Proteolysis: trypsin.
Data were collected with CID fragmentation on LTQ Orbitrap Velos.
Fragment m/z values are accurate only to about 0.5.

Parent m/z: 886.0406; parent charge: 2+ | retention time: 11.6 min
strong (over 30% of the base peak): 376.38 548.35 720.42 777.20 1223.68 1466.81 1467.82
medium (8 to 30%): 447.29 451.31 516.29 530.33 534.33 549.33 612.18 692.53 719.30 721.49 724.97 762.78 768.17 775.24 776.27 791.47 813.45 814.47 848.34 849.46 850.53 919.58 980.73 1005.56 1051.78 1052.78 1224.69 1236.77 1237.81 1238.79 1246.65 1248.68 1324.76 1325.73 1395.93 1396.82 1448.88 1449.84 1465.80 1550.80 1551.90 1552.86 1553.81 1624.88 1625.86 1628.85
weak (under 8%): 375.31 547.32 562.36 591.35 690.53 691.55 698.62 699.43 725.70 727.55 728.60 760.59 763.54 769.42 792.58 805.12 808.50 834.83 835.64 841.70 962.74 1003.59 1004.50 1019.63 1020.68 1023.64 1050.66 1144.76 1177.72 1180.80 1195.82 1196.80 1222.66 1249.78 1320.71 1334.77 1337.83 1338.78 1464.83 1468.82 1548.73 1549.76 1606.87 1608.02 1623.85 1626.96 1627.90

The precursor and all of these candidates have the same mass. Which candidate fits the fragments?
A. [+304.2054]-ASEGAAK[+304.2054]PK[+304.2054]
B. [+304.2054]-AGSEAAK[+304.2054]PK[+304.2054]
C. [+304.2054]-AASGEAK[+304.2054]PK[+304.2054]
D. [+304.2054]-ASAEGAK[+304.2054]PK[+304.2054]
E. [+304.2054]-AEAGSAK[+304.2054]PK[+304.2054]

Answer: C

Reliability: 99%
Marked peaks: b1 376.38, b2 447.29, y1 451.31, b3-H2O 516.29, y2-H2O 530.33, b3 534.33, y2 548.35, y2 isotope 549.33, b4 591.35, y8++ 698.62, b5 720.42, b5 isotope 721.49, b6 791.47, b6 isotope 792.58, y3-H2O 962.74, y3 980.73, y4 1051.78, y4 isotope 1052.78, y5 1180.80, a7 1195.82, b7 1223.68, b7 isotope 1224.69, y6 1237.81, y6 isotope 1238.79, b8 1320.71, y7 1324.76, y7 isotope 1325.73, y8 1395.93, y8 isotope 1396.82